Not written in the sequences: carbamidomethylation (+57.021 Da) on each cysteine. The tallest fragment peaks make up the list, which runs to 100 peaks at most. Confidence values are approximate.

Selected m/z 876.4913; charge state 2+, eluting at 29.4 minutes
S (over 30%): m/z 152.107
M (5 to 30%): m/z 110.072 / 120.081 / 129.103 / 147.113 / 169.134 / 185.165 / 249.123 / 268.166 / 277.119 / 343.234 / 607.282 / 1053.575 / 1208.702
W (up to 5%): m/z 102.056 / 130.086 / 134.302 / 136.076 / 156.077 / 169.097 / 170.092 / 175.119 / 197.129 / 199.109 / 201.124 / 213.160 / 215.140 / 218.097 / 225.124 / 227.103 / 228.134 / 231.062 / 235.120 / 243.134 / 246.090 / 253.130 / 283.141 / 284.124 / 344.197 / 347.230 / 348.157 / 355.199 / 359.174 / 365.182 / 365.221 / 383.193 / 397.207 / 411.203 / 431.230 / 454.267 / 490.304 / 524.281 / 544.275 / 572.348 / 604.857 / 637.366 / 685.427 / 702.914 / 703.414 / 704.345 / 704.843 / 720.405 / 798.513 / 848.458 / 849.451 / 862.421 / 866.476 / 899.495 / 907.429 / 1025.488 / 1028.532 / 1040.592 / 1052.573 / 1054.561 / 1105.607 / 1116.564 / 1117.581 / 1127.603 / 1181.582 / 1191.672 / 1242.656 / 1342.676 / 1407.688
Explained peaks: {"147.113": "y1+", "343.234": "y3+", "572.348": "y5+", "685.427": "y6+", "798.513": "y7+", "1040.592": "y9+", "1208.702": "y11+", "604.857": "y11++", "702.914": "y12++", "277.119": "b2+", "348.157": "b3+", "544.275": "b4+", "129.103": "y1-H2O+", "130.086": "y1-NH3+", "454.267": "y4-NH3+", "1191.672": "y11-NH3+", "249.123": "a2+", "283.141": "int. PAN", "365.221": "int. AK[+68.0262]P", "397.207": "int. EAK[+68.0262]", "524.281": "int. PANQL", "637.366": "int. PANQLL", "102.056": "imm. E", "120.081": "imm. F", "703.414": "y12++ M+1"}
Top hit: FEAK[+68.0262]PANQLLTQPVK, 99%
Calculated mass: 1750.9618 Da
Precursor mass error: +3.6 ppm
Bonds covered: 9 of 14
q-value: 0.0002
From protein: Mannose-6-phosphate isomerase (manA, P00946)
Protein positions: 293-307
Neutral mass: 1750.968 Da

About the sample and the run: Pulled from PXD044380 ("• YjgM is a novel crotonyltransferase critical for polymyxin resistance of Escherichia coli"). Derived from Escherichia coli. Experimental condition: material: whole-cell protein; genotype: wild type; extract: crotonyl-lysine peptide enrichment. Cleavage enzyme: trypsin. The instrument was Q Exactive, and the fragmentation method was HCD.